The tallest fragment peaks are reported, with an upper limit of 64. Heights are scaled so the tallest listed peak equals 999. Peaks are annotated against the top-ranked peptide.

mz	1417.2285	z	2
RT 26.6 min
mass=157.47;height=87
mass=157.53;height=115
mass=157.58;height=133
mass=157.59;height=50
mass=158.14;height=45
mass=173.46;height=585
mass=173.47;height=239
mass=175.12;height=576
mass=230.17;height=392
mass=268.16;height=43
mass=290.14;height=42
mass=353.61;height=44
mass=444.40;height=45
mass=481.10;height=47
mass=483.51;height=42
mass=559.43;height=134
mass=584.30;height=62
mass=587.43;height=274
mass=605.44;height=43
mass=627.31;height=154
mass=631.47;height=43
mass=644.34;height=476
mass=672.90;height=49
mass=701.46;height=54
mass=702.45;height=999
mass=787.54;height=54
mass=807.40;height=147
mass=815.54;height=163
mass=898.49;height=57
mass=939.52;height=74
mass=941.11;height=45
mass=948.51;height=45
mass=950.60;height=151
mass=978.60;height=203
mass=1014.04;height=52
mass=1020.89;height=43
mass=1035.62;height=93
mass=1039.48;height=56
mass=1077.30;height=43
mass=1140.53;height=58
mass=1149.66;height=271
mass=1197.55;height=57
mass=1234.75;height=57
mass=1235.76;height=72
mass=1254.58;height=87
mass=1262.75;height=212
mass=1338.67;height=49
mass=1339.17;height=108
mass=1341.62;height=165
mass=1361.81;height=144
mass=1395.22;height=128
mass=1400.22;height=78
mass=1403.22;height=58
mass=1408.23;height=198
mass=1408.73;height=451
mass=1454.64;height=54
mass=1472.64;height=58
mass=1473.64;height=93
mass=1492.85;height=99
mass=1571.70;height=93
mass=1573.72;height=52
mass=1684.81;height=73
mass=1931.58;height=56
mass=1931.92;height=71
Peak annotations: 175.12 y1 +R, 290.14 y2 +D, 644.34 y6, 807.40 y7 +Y, 1039.48 y9 +TM, 1140.53 y10 +T, 1197.55 y11 +G, 1254.58 y12 +G, 1341.62 y13 +S, 1472.64 y14 +M, 1571.70 y15 +V, 1684.81 y16 +I, 587.43 b1 +(tmt)-K(tmt), 702.45 b2 +D, 815.54 b3 +L, 978.60 b4 +Y, 1035.62 b5 +G, 1149.66 b6 +N, 1262.75 b7 +I, 1361.81 b8 +V, 1492.85 b9 +M, 948.51 b14^2, 1014.04 b15^2 +M, 627.31 y6-17, 1454.64 y14-18, 939.52 b14-18^2, 559.43 a1, 787.54 a3, 950.60 a4, 1234.75 a7, 1408.23 prec-18^2, 1408.73 prec-17^2, 268.16 PGL internal, 230.17 cleaved tag, 1235.76 a7 13C, 1473.64 y14 13C
Call: (tmt)-K(tmt)DLYGNIVMSGGTTMYPGLSDR (confidence 99%)
PTMs: a TMT 6/10/11-plex tag on the N-terminus and a TMT 6/10/11-plex tag on K1
Bond coverage: 18 of 21
Species: Chaetomium thermophilum
Precursor neutral mass: 2832.442 Da

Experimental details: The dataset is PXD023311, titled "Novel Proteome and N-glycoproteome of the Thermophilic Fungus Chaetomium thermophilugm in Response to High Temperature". Species: Thermochaetoides thermophila. Conditions of this sample: strain: CGMCC 3.17990; material: mycelium; medium: CCM medium; time: 3 days growth; temperature: 30, 50 and 55 °C mixed in one TMT set; fraction: 1. Protein digestion was performed with trypsin. The measurements used Q Exactive Plus as the mass spectrometer and HCD for fragmentation.